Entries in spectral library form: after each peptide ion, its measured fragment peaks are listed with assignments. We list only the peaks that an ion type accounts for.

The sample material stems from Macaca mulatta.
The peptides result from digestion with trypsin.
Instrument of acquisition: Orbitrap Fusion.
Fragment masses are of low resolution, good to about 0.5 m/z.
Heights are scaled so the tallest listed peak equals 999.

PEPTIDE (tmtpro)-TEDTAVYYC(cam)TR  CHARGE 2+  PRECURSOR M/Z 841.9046
535.3 (I=54) [b2]
582.3 (I=87) [y4-NH3]
599.3 (I=214) [y4]
650.4 (I=835) [b3]
651.4 (I=122) [b3 13C]
751.4 (I=136) [b4]
762.3 (I=261) [y5]
763.4 (I=105) [y5 13C]
822.5 (I=194) [b5]
823.3 (I=68) [b5 13C]
832.9 (I=252) [parent-H2O²⁺]
861.5 (I=99) [y6]
921.6 (I=512) [b6]
922.5 (I=74) [b6 13C]
932.5 (I=139) [y7]
1033.6 (I=999) [y8]
1034.6 (I=330) [y8 13C]
1084.6 (I=206) [b7]
1247.7 (I=190) [b8]
1277.6 (I=298) [y10]
1278.7 (I=64) [y10 13C]
1508.7 (I=127) [b10]
1509.7 (I=58) [b10 13C]
P(correct): 0.99

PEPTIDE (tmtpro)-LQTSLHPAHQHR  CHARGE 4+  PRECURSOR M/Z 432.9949
373.3 (I=55) [y6²⁺]
418.4 (I=97) [b1]
419.3 (I=26) [b1 13C]
424.5 (I=999) [b5²⁺]
440.3 (I=24) [y3]
441.8 (I=38) [y7²⁺]
492.9 (I=22) [b6²⁺]
498.3 (I=55) [y8²⁺]
546.4 (I=55) [b2]
547.5 (I=17) [b2 13C]
577.4 (I=28) [y4]
592.4 (I=205) [y10²⁺]
648.4 (I=25) [y5]
745.5 (I=31) [y6]
746.5 (I=18) [y6 13C]
P(correct): 0.99

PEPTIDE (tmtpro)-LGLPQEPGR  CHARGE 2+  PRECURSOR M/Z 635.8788
312.2 (I=41) [y3-NH3]
329.2 (I=421) [y3]
390.3 (I=43) [a1]
418.3 (I=286) [b1]
475.4 (I=118) [b2]
560.4 (I=68) [a3]
568.3 (I=138) [y5-H2O]
588.4 (I=713) [b3]
626.9 (I=78) [parent-H2O²⁺]
666.3 (I=27) [y6-NH3]
683.3 (I=526) [y6]
684.4 (I=109) [y6 13C]
796.4 (I=60) [y7]
797.3 (I=22) [y7 13C]
813.5 (I=89) [b5]
853.4 (I=637) [y8]
854.4 (I=166) [y8 13C]
914.6 (I=49) [a6]
942.6 (I=999) [b6]
943.5 (I=240) [b6 13C]
1096.5 (I=23) [b8]
P(correct): 0.99